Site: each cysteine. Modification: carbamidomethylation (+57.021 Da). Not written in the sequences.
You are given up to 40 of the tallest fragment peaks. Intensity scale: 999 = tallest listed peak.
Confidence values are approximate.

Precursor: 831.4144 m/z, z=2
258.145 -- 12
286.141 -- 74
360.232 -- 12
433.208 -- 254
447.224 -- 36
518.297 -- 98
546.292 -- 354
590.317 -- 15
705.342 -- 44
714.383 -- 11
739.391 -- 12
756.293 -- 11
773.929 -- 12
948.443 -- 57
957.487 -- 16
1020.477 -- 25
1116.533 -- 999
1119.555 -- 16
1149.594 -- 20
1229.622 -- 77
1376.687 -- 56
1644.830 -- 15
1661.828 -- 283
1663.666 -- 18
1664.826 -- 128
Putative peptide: DAVFIPAGWDNDK(hib)K (40%)
Fragment assignments:
ion	m/z
a3	258.145
b3	286.141
internal VFI	360.232
b4	433.208
a5	518.297
b5	546.292
y4	590.317
y5	705.342
b7	714.383
y7	948.443
b9	957.487
y9	1116.533
y10	1229.622
y11	1376.687
prec	1661.828

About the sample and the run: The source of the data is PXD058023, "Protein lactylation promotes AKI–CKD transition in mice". The material is from Mus musculus. Recorded for this sample: material: kidney. Digested with trypsin. Measured on timsTOF Pro. The software merged each recognised isotope cluster into one peak at charge 1.